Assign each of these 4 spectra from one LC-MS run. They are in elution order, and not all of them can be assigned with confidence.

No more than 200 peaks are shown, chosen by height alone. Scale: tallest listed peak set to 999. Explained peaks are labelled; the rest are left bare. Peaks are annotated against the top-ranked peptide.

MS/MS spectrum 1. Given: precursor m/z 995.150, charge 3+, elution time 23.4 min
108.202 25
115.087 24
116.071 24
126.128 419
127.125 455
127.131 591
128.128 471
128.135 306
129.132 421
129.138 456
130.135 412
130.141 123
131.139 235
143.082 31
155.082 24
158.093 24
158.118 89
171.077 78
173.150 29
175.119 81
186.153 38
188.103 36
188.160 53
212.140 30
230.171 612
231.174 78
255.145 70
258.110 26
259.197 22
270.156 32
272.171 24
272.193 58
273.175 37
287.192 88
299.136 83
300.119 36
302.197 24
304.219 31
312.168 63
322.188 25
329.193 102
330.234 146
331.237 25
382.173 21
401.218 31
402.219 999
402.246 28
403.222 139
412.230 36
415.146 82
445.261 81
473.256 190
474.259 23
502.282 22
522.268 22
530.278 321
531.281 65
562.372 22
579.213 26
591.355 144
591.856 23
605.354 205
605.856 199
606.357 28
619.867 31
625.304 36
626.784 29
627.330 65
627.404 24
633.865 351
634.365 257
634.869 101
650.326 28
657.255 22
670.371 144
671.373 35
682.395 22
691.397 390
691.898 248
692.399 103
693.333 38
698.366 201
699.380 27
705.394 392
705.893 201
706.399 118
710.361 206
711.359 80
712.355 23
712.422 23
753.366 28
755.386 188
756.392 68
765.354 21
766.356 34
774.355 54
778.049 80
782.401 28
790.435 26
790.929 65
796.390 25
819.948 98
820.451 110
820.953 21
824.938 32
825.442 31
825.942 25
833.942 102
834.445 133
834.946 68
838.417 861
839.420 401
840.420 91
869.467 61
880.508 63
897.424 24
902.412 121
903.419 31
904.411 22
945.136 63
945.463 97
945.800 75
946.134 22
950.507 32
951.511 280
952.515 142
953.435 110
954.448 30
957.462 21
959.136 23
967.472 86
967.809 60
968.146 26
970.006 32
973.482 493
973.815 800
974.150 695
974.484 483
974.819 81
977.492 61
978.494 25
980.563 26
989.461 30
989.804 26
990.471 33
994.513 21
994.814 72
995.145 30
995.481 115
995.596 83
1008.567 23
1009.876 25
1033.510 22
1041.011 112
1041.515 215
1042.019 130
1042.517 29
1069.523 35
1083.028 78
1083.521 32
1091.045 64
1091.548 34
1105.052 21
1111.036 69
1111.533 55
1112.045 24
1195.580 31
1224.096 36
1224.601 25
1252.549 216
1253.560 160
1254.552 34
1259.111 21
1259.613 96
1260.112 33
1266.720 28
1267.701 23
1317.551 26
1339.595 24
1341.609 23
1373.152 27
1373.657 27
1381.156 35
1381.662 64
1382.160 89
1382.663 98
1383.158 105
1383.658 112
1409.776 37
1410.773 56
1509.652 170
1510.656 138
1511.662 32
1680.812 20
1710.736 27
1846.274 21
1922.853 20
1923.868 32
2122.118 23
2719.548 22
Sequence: none found

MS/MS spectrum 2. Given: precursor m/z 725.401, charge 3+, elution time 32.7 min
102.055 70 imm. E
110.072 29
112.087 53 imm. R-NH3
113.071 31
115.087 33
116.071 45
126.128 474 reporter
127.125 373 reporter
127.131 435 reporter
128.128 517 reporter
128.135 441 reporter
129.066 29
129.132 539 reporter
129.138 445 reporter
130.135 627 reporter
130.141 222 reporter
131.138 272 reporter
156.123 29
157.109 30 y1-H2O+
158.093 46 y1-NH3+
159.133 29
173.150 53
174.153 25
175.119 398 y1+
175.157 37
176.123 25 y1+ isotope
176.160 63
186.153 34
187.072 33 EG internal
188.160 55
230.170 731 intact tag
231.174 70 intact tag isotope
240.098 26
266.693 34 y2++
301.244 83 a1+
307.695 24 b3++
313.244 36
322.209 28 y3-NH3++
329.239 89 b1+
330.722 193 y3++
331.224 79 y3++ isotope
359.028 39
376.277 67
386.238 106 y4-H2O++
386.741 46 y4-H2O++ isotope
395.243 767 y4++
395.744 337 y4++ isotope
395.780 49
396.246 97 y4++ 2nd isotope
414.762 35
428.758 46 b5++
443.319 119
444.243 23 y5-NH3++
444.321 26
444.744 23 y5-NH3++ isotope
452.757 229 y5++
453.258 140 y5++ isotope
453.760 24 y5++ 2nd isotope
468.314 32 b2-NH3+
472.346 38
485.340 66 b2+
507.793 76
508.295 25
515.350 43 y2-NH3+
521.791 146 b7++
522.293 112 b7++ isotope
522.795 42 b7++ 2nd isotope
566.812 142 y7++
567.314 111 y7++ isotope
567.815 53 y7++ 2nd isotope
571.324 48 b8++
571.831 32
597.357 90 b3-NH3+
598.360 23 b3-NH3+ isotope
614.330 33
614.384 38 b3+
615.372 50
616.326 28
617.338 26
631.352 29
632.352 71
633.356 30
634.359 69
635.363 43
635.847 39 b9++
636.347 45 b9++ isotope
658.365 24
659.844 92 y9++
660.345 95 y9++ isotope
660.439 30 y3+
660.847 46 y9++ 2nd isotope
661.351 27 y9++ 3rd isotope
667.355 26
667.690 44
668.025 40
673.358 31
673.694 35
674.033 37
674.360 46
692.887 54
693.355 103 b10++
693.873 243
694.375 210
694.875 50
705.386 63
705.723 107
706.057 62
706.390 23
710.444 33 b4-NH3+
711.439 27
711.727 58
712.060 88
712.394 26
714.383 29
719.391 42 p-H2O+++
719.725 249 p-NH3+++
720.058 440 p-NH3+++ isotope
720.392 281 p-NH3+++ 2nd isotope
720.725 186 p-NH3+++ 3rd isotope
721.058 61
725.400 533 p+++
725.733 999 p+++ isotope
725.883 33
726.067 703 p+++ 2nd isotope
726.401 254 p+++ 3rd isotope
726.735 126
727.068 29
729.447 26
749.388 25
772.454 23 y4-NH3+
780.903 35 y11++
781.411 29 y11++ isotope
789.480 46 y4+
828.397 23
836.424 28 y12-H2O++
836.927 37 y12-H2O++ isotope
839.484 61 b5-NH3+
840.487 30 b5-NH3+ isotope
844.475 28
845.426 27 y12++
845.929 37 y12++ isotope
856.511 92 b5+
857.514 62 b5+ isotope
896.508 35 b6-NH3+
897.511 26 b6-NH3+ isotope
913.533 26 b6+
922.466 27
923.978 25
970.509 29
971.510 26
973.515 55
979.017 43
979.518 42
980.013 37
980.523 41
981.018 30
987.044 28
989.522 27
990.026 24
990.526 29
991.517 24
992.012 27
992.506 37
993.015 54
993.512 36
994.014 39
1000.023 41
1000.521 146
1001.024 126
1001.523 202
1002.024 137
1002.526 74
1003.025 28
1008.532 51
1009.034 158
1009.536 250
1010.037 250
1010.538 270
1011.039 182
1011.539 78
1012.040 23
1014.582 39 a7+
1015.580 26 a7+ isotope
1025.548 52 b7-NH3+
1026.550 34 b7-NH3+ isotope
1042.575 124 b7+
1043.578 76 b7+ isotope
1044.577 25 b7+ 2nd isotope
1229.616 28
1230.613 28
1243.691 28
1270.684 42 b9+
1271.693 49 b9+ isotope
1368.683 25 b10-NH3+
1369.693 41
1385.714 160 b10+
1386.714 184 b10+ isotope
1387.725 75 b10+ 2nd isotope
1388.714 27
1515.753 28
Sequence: [+229.1629]-VRELEGEVEN[+0.9840]EQK[+229.1629]R - 99%
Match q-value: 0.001

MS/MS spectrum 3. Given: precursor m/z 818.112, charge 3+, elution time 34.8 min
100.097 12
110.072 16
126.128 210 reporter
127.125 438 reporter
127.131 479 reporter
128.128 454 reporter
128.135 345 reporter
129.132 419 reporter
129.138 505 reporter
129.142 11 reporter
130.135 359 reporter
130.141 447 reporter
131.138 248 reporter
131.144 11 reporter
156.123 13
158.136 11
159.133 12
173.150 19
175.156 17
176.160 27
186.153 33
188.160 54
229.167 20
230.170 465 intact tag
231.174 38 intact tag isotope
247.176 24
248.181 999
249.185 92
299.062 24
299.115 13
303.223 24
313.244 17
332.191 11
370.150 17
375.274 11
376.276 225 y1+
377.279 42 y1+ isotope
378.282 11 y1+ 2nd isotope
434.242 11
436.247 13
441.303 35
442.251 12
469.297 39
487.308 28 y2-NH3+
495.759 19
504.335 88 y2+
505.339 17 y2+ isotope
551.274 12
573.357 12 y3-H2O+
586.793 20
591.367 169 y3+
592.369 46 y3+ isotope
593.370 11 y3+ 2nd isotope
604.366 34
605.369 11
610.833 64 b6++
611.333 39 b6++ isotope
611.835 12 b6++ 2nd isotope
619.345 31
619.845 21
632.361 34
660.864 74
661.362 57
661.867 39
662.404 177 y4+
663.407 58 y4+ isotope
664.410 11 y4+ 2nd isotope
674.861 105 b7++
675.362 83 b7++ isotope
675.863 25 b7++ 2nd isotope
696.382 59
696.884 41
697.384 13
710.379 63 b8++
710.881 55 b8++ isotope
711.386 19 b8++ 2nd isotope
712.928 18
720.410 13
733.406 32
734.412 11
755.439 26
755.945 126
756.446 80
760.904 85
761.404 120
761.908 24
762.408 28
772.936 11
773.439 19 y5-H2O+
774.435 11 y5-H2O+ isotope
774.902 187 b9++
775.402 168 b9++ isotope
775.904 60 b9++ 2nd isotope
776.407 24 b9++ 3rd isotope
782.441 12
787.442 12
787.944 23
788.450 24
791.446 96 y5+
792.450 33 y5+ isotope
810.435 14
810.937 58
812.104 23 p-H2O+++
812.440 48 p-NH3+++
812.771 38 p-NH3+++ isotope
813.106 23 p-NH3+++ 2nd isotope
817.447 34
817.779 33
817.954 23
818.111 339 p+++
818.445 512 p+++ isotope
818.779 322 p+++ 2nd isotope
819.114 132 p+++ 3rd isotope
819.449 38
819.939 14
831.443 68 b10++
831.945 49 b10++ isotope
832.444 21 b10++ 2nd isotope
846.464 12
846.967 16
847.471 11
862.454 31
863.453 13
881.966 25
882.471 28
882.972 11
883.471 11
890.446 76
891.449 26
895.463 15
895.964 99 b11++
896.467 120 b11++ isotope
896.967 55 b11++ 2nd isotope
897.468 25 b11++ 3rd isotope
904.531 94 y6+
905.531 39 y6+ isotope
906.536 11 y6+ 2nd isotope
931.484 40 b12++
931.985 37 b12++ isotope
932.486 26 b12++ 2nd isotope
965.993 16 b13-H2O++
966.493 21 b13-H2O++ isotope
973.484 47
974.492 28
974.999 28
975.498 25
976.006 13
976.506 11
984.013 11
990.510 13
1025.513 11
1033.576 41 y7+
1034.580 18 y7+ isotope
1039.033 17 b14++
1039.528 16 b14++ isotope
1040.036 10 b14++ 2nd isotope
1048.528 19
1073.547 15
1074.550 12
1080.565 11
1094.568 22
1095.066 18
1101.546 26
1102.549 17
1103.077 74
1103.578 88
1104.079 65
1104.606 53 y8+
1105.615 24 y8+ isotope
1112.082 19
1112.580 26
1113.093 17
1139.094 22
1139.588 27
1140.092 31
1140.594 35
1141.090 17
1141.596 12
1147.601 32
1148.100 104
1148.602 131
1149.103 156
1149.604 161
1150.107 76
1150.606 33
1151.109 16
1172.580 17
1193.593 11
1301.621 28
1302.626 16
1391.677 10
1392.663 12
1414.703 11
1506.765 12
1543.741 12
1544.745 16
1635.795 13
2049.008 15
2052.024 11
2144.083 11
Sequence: [+229.1629]-Q[-17.0265]K[+229.1629]YEETQAELEASQK[+229.1629] - 40%; else [+229.1629]-QK[+229.1629]YEETQ[-17.0265]AELEASQK[+229.1629] - 30%
Positional isomers that this scan does not fully resolve.

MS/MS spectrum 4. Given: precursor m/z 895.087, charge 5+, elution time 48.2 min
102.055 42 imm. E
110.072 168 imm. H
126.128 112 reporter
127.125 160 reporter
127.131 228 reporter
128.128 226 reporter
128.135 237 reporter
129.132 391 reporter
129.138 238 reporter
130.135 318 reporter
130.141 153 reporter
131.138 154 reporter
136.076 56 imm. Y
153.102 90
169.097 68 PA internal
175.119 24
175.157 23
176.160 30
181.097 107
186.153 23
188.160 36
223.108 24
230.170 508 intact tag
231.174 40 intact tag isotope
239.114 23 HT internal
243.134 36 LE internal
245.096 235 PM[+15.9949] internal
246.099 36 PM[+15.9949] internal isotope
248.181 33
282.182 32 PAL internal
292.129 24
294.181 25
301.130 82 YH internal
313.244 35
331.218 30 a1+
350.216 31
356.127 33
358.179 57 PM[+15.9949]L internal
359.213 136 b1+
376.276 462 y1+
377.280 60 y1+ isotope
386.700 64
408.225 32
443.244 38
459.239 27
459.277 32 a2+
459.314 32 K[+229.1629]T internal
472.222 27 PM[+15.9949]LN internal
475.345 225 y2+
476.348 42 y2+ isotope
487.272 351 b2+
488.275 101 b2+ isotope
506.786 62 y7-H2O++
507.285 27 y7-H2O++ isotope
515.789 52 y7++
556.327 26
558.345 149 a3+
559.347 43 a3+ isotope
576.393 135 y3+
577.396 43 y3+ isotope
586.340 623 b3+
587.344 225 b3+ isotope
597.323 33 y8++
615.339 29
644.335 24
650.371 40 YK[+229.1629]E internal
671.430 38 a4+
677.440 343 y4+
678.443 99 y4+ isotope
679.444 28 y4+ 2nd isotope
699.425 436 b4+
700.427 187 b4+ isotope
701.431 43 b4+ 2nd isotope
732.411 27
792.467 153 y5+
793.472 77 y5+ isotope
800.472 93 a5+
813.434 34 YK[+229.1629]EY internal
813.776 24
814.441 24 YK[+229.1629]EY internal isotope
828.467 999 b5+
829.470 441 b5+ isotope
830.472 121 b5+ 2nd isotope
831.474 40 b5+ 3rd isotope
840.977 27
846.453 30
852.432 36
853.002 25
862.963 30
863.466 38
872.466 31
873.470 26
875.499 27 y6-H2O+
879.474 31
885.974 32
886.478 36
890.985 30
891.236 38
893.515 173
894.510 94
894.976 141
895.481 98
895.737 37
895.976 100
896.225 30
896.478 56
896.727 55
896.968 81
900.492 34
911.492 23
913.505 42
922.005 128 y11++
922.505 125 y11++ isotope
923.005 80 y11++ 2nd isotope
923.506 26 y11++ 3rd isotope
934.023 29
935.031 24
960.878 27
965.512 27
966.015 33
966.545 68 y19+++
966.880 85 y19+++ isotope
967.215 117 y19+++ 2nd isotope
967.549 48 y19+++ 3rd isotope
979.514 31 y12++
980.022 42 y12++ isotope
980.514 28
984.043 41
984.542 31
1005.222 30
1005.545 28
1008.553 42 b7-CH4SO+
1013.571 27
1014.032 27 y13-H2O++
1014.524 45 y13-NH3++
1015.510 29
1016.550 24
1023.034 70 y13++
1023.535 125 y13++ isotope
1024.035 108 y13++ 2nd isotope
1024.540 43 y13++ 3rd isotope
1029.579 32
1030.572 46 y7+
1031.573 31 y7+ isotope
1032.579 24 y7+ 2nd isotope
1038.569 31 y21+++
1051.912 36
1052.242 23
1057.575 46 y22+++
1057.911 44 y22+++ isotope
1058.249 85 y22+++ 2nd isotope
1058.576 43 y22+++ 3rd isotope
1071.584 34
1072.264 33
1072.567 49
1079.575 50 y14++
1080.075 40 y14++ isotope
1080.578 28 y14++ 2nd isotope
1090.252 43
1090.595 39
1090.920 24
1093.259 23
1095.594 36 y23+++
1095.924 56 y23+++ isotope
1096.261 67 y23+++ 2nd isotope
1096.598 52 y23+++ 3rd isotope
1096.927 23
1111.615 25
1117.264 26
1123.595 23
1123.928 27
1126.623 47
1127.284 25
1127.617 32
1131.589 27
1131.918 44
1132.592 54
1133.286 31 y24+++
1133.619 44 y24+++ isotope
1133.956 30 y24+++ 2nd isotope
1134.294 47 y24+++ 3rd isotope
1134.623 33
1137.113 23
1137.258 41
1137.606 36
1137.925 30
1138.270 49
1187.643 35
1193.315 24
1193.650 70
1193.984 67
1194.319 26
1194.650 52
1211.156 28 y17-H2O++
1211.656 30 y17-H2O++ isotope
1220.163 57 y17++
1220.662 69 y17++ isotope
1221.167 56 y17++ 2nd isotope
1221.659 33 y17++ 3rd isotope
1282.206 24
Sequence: [+229.1629]-EQVLEPM[+15.9949]LNGTDK[+229.1629]TPALISDYK[+229.1629]EYHTDTTVK[+229.1629] selected as M+2 - 80%; else [+229.1629]-EQVLEP[+15.9949]MLNGTDK[+229.1629]TPALISDYK[+229.1629]EYHTDTTVK[+229.1629] selected as M+2 - 10%; else [+229.1629]-EQVLEPM[+15.9949]LN[+0.9840]GTDK[+229.1629]TPALISDYK[+229.1629]EYHTDTTVK[+229.1629] selected as M+1 - 5%
Protein: DNA topoisomerase 2-beta (Top2b, Q64511)

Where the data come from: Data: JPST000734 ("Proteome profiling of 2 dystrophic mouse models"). The biological source of the sample is Mus musculus. Recorded for this sample: strain: C57BL/6 background; material: tibialis anterior muscle; health: mixed: healthy and Duchenne muscular dystrophy models; time: 16 weeks of age; multiplexed genotypes: wild type, mdx, mdx52 (3 mice each); fraction: IEF fraction 48. Proteins were digested with trypsin. The spectra come from Q Exactive, and fragmentation was by HCD.